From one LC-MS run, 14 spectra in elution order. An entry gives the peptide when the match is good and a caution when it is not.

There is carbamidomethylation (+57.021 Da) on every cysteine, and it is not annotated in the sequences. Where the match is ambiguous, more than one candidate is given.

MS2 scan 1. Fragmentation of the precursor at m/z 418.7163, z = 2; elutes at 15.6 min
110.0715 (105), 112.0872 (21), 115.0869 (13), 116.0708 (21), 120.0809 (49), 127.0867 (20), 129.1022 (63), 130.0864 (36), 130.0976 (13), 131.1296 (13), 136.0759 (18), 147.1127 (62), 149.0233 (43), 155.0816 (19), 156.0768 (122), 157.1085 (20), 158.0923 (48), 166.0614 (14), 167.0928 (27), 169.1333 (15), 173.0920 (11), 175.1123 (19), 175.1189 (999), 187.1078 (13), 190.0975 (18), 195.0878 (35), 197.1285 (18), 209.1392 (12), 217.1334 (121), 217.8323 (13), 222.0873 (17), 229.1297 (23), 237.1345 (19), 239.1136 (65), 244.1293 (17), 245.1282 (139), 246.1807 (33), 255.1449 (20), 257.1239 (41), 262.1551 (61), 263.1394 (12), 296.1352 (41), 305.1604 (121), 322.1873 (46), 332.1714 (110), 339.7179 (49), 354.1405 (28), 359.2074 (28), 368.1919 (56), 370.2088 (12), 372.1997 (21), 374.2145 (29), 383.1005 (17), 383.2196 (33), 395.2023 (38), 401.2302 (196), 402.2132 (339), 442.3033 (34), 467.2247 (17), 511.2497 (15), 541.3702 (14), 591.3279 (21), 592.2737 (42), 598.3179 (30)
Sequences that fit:
#1 THDILTH | likely
Matched peaks: 156.0768: y1 | 257.1239: y2 | 370.2088: y3 | 598.3179: y5 | 368.1919: y6++ | 239.1136: b2 | 354.1405: b3 | 467.2247: b4 | 110.0715: Imm-H

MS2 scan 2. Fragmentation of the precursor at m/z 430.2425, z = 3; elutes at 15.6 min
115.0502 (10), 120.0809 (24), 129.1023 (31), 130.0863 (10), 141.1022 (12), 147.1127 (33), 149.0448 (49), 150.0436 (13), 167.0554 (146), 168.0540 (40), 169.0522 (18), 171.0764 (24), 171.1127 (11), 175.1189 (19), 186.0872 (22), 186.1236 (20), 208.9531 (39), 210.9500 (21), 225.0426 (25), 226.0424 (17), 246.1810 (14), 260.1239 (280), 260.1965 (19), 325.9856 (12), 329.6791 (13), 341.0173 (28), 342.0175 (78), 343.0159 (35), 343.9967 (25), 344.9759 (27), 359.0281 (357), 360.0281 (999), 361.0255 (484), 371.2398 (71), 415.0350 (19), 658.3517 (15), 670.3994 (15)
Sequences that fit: no reliable match

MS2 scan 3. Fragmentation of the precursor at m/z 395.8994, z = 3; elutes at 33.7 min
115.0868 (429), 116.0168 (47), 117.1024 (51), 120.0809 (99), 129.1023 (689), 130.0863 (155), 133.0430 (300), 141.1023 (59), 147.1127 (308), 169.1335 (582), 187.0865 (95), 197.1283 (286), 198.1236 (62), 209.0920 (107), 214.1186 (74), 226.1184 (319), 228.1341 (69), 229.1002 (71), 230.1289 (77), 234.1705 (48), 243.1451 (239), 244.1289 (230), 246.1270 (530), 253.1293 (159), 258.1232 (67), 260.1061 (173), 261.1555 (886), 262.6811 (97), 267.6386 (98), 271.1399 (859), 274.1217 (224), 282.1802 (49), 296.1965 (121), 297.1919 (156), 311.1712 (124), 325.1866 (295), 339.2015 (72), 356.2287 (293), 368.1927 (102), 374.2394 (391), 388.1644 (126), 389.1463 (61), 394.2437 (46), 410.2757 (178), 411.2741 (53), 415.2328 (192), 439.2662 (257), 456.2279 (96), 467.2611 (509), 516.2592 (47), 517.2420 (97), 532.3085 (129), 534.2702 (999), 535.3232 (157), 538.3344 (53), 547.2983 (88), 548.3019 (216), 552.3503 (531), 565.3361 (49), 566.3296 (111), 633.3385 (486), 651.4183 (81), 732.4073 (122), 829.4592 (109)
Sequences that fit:
#1 IK[GG]PVVCINK selected as M+1 | near certain
Explained intensity: 51%
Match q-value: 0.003
Matched peaks: 147.1127: y1 | 261.1555: y2 | 374.2394: y3 | 534.2702: y4 | 267.6386: y4++ | 633.3385: y5 | 732.4073: y6 | 829.4592: y7 | 415.2328: y7++ | 356.2287: b2 | 552.3503: b4 | 651.4183: b5 | 129.1023: y1-H2O | 130.0863: y1-NH3 | 243.1451: y2-H2O | 244.1289: y2-NH3 | 516.2592: y4-H2O | 517.2420: y4-NH3 | 339.2015: b2-NH3 | 535.3232: b4-NH3 | 296.1965: internal PVV | 388.1644: internal CIN | 439.2662: internal K[GG]PV | 456.2279: internal PVVC | 538.3344: internal K[GG]PVV | 133.0430: Imm-C(cam)

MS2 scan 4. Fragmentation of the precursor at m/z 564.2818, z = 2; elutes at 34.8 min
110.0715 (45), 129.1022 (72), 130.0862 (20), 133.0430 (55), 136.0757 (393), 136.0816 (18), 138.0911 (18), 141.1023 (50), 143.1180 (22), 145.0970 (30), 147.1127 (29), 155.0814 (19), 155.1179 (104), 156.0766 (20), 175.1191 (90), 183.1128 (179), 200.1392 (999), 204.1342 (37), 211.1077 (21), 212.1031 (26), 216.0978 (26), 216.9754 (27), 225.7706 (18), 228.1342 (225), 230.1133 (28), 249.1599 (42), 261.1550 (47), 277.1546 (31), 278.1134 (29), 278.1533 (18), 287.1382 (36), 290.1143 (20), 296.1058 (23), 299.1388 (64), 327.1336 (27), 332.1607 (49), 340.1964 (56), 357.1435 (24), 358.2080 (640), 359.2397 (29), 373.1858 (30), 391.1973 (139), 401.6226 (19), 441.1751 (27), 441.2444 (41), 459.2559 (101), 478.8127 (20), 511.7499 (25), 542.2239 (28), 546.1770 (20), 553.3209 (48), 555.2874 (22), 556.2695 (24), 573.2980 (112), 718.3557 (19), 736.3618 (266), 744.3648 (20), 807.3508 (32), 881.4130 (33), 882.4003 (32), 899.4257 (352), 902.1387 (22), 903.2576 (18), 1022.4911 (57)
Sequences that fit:
#1 NLYYNTPGGK selected as M+1 | near certain
Explained intensity: 77%
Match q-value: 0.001
Matched peaks: 147.1127: y1 | 204.1342: y2 | 261.1550: y3 | 358.2080: y4 | 459.2559: y5 | 573.2980: y6 | 736.3618: y7 | 899.4257: y8 | 228.1342: b2 | 391.1973: b3 | 129.1022: y1-H2O | 130.0862: y1-NH3 | 340.1964: y4-H2O | 441.2444: y5-H2O | 555.2874: y6-H2O | 556.2695: y6-NH3 | 718.3557: y7-H2O | 881.4130: y8-H2O | 882.4003: y8-NH3 | 211.1077: b2-NH3 | 373.1858: b3-H2O | 200.1392: a2 | 155.0814: internal PG | 212.1031: internal PGG | 216.0978: internal NT | 249.1599: internal LY-CO | 277.1546: internal LY | 278.1134: internal YN | 299.1388: internal YY-CO | 327.1336: internal YY | 441.1751: internal YYN | 542.2239: internal YYNT | 136.0757: Imm-Y

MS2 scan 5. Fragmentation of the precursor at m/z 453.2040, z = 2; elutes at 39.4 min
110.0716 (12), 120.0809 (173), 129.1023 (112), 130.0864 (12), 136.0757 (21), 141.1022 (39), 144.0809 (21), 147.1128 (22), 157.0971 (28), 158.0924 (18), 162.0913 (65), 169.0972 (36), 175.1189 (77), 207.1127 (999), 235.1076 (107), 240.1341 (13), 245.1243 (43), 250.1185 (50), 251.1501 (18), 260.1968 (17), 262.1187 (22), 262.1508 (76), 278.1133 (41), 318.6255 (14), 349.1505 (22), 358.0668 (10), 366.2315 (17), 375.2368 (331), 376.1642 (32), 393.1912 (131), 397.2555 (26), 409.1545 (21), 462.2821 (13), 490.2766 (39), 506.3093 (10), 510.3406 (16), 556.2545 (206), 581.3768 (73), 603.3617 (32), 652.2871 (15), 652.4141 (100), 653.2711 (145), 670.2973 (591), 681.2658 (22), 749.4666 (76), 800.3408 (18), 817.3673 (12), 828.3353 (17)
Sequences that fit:
#1 SFNYMSR selected as M+1 | near certain
Explained intensity: 70%
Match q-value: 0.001
Matched peaks: 175.1189: y1 | 262.1508: y2 | 393.1912: y3 | 556.2545: y4 | 670.2973: y5 | 817.3673: y6 | 235.1076: b2 | 349.1505: b3 | 158.0924: y1-NH3 | 245.1243: y2-NH3 | 376.1642: y3-NH3 | 652.2871: y5-H2O | 653.2711: y5-NH3 | 800.3408: y6-NH3 | 207.1127: a2 | 250.1185: internal NY-CO | 262.1187: internal FN | 278.1133: internal NY | 409.1545: internal NYM | 120.0809: Imm-F | 136.0757: Imm-Y

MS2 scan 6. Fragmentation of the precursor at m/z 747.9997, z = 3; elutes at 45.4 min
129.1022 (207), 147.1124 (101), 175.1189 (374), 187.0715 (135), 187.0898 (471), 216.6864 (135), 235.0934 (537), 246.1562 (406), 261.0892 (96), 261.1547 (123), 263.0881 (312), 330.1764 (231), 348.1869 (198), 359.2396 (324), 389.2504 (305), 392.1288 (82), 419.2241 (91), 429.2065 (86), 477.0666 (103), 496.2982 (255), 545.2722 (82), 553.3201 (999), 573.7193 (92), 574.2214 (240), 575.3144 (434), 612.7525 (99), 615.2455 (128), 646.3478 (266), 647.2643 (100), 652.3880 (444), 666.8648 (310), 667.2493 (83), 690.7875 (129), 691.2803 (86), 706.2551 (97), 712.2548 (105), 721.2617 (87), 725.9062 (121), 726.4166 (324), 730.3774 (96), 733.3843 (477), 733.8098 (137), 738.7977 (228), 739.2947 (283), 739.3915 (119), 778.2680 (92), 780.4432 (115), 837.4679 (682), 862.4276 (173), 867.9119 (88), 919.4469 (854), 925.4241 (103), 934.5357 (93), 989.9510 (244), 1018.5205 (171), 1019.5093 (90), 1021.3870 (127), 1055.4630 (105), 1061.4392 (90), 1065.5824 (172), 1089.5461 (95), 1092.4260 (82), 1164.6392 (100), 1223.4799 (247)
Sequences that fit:
#1 MMEDAAEKDMAVGESAGEK[GG]K selected as M+1 | near certain
Explained intensity: 37%
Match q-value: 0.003
Matched peaks: 147.1124: y1 | 389.2504: y2 | 575.3144: y4 | 646.3478: y5 | 733.3843: y6 | 862.4276: y7 | 919.4469: y8 | 1018.5205: y9 | 1089.5461: y10 | 545.2722: y10++ | 867.9119: y16++ | 925.4241: y17++ | 989.9510: y18++ | 1055.4630: y19++ | 263.0881: b2 | 392.1288: b3 | 778.2680: b7 | 1021.3870: b9 | 1223.4799: b11 | 129.1022: y1-H2O | 235.0934: a2 | 429.2065: internal GEK[GG]

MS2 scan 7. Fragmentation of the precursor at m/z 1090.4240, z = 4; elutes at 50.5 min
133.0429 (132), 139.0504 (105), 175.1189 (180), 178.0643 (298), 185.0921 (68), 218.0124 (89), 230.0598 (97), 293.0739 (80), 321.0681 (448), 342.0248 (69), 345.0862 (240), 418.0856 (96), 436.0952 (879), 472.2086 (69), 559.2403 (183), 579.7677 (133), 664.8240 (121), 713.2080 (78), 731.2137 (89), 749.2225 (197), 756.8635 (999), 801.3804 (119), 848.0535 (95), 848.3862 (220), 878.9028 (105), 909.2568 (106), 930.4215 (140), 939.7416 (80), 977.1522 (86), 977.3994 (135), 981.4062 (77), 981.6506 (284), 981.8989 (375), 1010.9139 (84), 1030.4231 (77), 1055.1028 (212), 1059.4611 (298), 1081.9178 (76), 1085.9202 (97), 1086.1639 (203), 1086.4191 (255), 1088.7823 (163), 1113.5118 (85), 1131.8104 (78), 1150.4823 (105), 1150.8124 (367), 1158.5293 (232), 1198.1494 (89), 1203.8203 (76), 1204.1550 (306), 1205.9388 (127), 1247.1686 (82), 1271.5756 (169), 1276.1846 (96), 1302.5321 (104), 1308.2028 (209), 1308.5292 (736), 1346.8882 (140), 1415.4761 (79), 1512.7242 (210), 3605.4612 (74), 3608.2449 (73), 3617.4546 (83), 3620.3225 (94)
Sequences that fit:
#1 CCDPSECGQTGCECDCRPVSADEDPSGIVEEK[GG]SCHR selected as M+1 | near certain
Explained intensity: 78%
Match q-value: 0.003
Matched peaks: 175.1189: y1 | 472.2086: y3 | 559.2403: y4 | 801.3804: y5 | 930.4215: y6 | 1059.4611: y7 | 1158.5293: y8 | 579.7677: y8++ | 664.8240: y10++ | 1512.7242: y12 | 756.8635: y12++ | 878.9028: y14++ | 1113.5118: y19++ | 1271.5756: y21++ | 848.0535: y21+++ | 939.7416: y23+++ | 1055.1028: y26+++ | 1088.7823: y27+++ | 1150.4823: y29+++ | 1203.8203: y30+++ | 1308.2028: y33+++ | 981.4062: y33++++ | 321.0681: b2 | 436.0952: b3 | 749.2225: b6 | 909.2568: b7 | 418.0856: b3-H2O | 731.2137: b6-H2O | 133.0429: a1 | 293.0739: a2 | 1085.9202: precursor-NH3++++ | 185.0921: internal PS | 848.3862: y21+++ isotope | 981.6506: y33++++ isotope | 981.8989: y33++++ 2nd isotope | 1086.1639: precursor-NH3++++ isotope | 1086.4191: precursor-NH3++++ 2nd isotope | 1150.8124: y29+++ isotope | 1204.1550: y30+++ isotope | 1308.5292: y33+++ isotope

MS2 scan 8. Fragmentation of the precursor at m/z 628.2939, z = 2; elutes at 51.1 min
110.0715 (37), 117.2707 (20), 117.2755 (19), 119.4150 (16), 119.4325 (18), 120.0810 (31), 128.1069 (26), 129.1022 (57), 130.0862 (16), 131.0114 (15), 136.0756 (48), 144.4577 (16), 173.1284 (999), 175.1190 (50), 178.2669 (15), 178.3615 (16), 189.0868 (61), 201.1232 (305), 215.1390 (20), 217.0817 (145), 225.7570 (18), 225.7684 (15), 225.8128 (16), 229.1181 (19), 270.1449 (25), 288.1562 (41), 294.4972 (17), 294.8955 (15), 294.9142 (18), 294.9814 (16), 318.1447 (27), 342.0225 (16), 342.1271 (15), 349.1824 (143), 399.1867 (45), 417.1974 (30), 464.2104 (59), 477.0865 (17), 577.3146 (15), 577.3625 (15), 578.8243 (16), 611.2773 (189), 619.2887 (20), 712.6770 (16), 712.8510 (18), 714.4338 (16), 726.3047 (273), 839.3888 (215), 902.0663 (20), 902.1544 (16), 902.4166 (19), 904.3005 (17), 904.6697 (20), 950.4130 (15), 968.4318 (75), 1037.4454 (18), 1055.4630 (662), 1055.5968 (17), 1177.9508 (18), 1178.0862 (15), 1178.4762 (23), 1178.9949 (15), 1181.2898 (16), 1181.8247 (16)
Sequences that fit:
#1 TVSEIDFDSSR | near certain
Explained intensity: 80%
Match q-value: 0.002
Matched peaks: 175.1190: y1 | 349.1824: y3 | 464.2104: y4 | 611.2773: y5 | 726.3047: y6 | 839.3888: y7 | 968.4318: y8 | 1055.4630: y9 | 201.1232: b2 | 288.1562: b3 | 417.1974: b4 | 950.4130: y8-H2O | 1037.4454: y9-H2O | 270.1449: b3-H2O | 399.1867: b4-H2O | 173.1284: a2 | 619.2887: precursor-H2O++ | 189.0868: internal SE-CO | 217.0817: internal SE | 229.1181: internal ID | 120.0810: Imm-F

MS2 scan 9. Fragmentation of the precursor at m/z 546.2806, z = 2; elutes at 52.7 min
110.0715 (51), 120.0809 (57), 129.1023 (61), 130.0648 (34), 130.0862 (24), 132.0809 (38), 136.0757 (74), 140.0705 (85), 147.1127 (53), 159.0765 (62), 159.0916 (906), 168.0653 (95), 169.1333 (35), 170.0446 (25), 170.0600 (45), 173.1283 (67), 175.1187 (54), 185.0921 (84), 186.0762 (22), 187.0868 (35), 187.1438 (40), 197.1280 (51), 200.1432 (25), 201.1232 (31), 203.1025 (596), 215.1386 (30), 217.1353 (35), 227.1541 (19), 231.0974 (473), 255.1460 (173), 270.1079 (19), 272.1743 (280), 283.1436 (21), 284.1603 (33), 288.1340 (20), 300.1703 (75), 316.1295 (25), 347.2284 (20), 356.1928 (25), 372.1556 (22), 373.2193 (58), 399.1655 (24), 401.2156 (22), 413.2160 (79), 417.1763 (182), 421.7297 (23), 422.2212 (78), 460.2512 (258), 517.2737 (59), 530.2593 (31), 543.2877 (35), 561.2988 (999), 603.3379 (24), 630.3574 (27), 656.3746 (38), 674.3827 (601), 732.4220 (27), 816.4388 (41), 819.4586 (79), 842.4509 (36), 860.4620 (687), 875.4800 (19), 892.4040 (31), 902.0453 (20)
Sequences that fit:
#1 TEWLTSTPR selected as M+1 | near certain
Explained intensity: 79%
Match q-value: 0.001
Matched peaks: 175.1187: y1 | 272.1743: y2 | 373.2193: y3 | 460.2512: y4 | 561.2988: y5 | 674.3827: y6 | 860.4620: y7 | 231.0974: b2 | 417.1763: b3 | 530.2593: b4 | 255.1460: y2-NH3 | 356.1928: y3-NH3 | 543.2877: y5-H2O | 656.3746: y6-H2O | 842.4509: y7-H2O | 421.7297: y7-H2O++ | 422.2212: y7-NH3++ | 399.1655: b3-H2O | 203.1025: a2 | 187.1438: internal LT-CO | 197.1280: internal LT-H2O | 215.1386: internal LT | 288.1340: internal EW-CO | 300.1703: internal WL | 316.1295: internal EW | 401.2156: internal WLT | 159.0916: Imm-W

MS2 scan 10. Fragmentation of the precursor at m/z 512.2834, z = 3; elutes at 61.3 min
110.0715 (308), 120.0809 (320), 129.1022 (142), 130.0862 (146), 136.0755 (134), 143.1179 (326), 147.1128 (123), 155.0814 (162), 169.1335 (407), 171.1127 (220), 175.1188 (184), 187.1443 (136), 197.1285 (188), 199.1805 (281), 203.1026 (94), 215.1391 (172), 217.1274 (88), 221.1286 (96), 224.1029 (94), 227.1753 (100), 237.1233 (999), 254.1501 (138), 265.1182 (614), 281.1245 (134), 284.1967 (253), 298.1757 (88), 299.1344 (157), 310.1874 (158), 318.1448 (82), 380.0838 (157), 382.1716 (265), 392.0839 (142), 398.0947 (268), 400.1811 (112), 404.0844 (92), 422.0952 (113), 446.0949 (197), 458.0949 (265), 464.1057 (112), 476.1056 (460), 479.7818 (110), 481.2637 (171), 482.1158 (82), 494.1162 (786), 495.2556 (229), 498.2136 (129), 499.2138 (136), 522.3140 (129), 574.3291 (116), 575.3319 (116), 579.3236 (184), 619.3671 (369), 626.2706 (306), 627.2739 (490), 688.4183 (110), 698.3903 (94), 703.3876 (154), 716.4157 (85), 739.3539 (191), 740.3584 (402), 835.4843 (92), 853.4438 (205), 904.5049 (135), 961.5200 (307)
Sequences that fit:
#1 TYLPVGPSTPPHRL | likely
Matched peaks: 522.3140: y4 | 619.3671: y5 | 310.1874: y5++ | 904.5049: y8 | 961.5200: y9 | 481.2637: y9++ | 579.3236: y11++ | 265.1182: b2 | 574.3291: b5 | 703.3876: y6-NH3 | 237.1233: a2 | 254.1501: internal PVG | 110.0715: Imm-H | 136.0755: Imm-Y

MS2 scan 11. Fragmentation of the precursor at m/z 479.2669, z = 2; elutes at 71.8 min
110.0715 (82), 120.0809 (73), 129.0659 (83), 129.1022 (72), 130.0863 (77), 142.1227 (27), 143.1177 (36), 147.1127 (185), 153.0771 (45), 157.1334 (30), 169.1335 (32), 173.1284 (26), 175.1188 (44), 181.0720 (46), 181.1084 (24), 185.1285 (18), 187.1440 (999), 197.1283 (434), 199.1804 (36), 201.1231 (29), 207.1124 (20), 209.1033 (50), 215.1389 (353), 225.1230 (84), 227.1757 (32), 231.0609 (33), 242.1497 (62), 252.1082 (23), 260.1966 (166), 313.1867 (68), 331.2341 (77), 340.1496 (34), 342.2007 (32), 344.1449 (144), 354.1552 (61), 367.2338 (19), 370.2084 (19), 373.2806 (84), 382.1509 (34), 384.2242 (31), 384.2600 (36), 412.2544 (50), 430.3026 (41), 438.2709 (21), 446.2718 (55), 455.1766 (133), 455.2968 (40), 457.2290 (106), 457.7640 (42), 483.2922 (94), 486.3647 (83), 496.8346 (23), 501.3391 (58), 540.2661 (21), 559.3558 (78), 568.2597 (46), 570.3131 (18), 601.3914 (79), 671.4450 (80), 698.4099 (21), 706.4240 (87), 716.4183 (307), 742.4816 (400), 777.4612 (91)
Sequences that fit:
#1 [Carbamyl]-HAFLASLR | toss-up
Matched peaks: 175.1188: y1 | 446.2718: y4 | 559.3558: y5 | 706.4240: y6 | 777.4612: y7 | 181.0720: b1 | 252.1082: b2 | 153.0771: a1 | 110.0715: Imm-H | 120.0809: Imm-F

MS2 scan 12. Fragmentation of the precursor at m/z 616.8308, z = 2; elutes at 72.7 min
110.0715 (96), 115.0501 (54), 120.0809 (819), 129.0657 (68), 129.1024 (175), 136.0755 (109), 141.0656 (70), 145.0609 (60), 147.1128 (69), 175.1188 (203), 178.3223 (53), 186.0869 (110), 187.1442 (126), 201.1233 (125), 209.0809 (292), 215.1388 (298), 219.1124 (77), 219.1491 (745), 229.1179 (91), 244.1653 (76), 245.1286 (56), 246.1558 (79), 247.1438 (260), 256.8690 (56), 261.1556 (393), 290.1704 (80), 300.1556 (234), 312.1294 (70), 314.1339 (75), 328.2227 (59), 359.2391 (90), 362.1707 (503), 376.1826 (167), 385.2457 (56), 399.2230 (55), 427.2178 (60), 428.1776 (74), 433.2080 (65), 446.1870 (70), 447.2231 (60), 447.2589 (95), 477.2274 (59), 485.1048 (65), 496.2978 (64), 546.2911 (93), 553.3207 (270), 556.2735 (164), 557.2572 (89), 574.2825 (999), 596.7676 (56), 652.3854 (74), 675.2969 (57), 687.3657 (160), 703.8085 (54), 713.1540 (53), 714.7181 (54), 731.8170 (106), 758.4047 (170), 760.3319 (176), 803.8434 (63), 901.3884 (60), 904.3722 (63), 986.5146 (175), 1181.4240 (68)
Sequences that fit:
#1 FVDIAIPTN[Deamidated]NK | very likely
Explained intensity: 60%
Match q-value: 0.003
Matched peaks: 147.1128: y1 | 261.1556: y2 | 376.1826: y3 | 477.2274: y4 | 574.2825: y5 | 687.3657: y6 | 758.4047: y7 | 986.5146: y9 | 247.1438: b2 | 362.1707: b3 | 546.2911: b5 | 129.1024: y1-H2O | 556.2735: y5-H2O | 557.2572: y5-NH3 | 219.1491: a2 | 201.1233: internal DI-CO | 229.1179: internal DI | 300.1556: internal DIA | 314.1339: internal PTN[Deamidated] | 399.2230: internal VDIA | 427.2178: internal IPTN[Deamidated] | 428.1776: internal PTN[Deamidated]N | 120.0809: Imm-F

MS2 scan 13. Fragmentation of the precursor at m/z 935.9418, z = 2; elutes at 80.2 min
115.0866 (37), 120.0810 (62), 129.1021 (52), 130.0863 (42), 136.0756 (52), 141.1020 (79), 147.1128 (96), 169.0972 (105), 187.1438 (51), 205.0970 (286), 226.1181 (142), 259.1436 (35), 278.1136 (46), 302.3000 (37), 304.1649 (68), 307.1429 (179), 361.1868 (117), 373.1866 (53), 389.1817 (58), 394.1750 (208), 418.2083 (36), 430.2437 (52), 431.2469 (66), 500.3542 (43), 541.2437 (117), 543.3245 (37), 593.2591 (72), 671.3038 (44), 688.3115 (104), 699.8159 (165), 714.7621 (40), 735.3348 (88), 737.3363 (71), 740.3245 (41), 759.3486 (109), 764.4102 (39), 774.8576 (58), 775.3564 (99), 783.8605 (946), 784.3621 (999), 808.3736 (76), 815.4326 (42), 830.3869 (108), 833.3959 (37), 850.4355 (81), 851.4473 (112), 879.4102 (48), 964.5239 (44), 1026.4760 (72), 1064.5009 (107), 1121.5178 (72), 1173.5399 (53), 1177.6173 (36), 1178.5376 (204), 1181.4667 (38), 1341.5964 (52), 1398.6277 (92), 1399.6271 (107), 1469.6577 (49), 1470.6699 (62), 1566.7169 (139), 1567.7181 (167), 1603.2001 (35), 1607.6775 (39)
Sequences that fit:
#1 FGVPAGYGGPHAAFFSCK selected as M+1 | near certain
Explained intensity: 78%
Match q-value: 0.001
Matched peaks: 147.1128: y1 | 307.1429: y2 | 394.1750: y3 | 541.2437: y4 | 688.3115: y5 | 759.3486: y6 | 830.3869: y7 | 1064.5009: y9 | 1121.5178: y10 | 1178.5376: y11 | 1341.5964: y12 | 671.3038: y12++ | 1398.6277: y13 | 699.8159: y13++ | 1469.6577: y14 | 735.3348: y14++ | 1566.7169: y15 | 783.8605: y15++ | 833.3959: y16++ | 205.0970: b2 | 304.1649: b3 | 129.1021: y1-H2O | 130.0863: y1-NH3 | 774.8576: y15-H2O++ | 141.1020: internal PA-CO | 169.0972: internal PA | 226.1181: internal PAG | 278.1136: internal GYG | 389.1817: internal PAGY | 120.0810: Imm-F | 136.0756: Imm-Y | 775.3564: y15-H2O++ isotope | 784.3621: y15++ isotope | 1399.6271: y13 isotope | 1470.6699: y14 isotope | 1567.7181: y15 isotope

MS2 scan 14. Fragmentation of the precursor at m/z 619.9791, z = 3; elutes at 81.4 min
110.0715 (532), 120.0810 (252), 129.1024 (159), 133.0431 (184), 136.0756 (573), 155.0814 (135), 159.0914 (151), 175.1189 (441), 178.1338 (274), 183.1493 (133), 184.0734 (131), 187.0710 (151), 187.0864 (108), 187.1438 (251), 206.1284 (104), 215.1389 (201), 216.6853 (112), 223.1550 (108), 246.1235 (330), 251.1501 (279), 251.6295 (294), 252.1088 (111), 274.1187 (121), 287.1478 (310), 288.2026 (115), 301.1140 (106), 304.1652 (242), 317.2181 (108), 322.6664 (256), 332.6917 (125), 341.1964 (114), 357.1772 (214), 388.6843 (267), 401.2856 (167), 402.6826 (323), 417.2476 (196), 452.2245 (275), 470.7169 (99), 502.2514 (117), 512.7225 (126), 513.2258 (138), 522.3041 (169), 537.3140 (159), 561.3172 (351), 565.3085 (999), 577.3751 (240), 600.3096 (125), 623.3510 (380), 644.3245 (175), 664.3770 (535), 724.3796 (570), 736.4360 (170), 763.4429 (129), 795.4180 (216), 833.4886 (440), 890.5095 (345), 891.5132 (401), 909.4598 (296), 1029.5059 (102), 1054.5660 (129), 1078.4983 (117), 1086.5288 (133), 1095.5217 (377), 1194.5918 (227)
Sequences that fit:
#1 HNIHAACYGPLTSLFR selected as M+1 | near certain
Explained intensity: 39%
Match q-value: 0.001
Matched peaks: 175.1189: y1 | 522.3041: y4 | 623.3510: y5 | 736.4360: y6 | 833.4886: y7 | 417.2476: y7++ | 890.5095: y8 | 252.1088: b2 | 502.2514: b4 | 251.6295: b4++ | 287.1478: b5++ | 644.3245: b6 | 322.6664: b6++ | 402.6826: b7++ | 512.7225: b9++ | 110.0715: Imm-H | 120.0810: Imm-F | 133.0431: Imm-C(cam) | 136.0756: Imm-Y | 513.2258: b9++ isotope | 891.5132: y8 isotope

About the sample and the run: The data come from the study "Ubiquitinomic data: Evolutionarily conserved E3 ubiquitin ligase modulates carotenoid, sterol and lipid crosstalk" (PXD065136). Taxon: Phaffia rhodozyma. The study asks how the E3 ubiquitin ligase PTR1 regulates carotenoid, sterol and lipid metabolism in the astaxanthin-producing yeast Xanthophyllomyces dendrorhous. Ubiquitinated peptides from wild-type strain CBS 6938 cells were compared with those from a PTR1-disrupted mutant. The protein sample was treated with trypsin for digestion. Instrument: Q Exactive HF-X; fragmentation: HCD.